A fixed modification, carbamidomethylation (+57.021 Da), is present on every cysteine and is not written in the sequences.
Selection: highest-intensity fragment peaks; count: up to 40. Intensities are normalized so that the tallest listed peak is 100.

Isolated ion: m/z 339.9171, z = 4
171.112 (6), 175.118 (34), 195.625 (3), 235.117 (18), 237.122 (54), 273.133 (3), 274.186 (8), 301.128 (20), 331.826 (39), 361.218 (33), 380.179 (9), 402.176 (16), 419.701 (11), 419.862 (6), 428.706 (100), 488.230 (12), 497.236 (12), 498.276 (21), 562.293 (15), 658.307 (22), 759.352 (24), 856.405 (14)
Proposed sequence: VTYHPTCHSVR, 99%
Formula: C58H89N19O17S
Cleavages seen: 9 of 10
Residues the ladder does not order: T2-Y3
Annotated peaks: 175.118: y(1), 274.186: y(2), 361.218: y(3), 498.276: y(4), 658.307: y(5), 759.352: y(6), 380.179: y(6)²⁺, 856.405: y(7), 428.706: y(7)²⁺, 497.236: y(8)²⁺, 331.826: y(8)³⁺, 419.862: y(10)³⁺, 419.701: y(7)-H2O²⁺, 488.230: y(8)-H2O²⁺, 235.117: int. HP, 273.133: int. YH-CO, 301.128: int. YH, 402.176: int. TYH

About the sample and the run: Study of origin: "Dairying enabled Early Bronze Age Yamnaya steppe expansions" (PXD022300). Sample conditions: organism: Homo sapiens; material: dental calculus (ancient). Proteolysis was carried out with trypsin. Note that the instrument was Q Exactive HF.